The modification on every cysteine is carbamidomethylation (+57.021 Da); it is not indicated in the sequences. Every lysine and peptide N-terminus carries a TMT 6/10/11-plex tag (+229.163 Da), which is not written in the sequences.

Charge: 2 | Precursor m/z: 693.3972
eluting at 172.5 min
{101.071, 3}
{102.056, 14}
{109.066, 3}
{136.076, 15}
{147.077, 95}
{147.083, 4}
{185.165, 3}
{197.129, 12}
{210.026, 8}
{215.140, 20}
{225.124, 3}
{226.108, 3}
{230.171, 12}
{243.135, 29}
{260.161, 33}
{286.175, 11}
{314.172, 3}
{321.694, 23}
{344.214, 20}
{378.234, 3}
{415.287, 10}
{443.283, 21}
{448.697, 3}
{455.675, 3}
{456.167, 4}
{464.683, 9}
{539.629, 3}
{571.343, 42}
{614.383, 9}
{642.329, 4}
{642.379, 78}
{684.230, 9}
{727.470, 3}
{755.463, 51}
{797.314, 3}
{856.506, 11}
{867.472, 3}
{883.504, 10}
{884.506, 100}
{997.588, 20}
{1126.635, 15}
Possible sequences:
1. NVQALEIELQ (prob. 99%)
Modifications: only the fixed ones
Precursor mass error: +2.4 ppm
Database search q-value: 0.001
Taxon: Homo sapiens
Annotated peaks:
m/z 884.506: b6
m/z 147.077: y1
m/z 642.379: b4
m/z 755.463: b5
m/z 571.343: b3
m/z 260.161: y2
m/z 243.135: y2-NH3
m/z 443.283: b2
m/z 997.588: b7
m/z 344.214: b1
m/z 1126.635: b8
m/z 102.056: Imm-E
m/z 230.171: cleaved tag
m/z 856.506: a6
m/z 415.287: a2
m/z 614.383: a4
m/z 867.472: b6-NH3
m/z 314.172: internal ALE
m/z 727.470: a5
m/z 101.071: Imm-Q

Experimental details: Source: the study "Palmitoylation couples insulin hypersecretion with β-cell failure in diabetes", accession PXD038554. The sample was taken from Mus musculus. Conditions of this sample: material: pancreatic islets; extract: acyl-RAC palmitoylated protein enrichment. The proteins underwent trypsin digestion. Instrument for these spectra: Q Exactive HF.